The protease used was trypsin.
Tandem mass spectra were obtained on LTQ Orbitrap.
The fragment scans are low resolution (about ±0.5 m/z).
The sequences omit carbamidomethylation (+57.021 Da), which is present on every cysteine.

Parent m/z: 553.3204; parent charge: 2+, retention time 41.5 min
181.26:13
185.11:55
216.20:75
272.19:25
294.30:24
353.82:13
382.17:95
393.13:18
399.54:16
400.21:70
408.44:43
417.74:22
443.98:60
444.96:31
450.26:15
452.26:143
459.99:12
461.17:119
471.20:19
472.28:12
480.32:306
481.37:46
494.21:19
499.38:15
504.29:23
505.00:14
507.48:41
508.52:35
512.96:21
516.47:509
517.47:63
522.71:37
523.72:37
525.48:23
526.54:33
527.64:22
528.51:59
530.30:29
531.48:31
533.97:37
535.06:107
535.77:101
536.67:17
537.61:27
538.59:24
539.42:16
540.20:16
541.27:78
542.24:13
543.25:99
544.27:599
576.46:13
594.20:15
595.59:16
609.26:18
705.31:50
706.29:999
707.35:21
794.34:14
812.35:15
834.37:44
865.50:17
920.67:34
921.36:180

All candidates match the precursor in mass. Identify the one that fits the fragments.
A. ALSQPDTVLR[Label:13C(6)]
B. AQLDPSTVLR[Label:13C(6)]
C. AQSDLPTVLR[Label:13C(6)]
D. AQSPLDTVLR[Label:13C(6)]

A
The counts of b and y ions that match are 16 for A, 7 for B, 6 for C and 7 for D.

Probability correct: 0.99
Annotated peaks:
706.29,y6
544.27,precursor-18^2
921.36,y8
452.26,y8-18^2
461.17,y8^2
382.17,b4-18
400.21,b4
185.11,b2
834.37,y7
272.19,b3
294.30,y2
417.74,y7^2
707.35,y6 iso1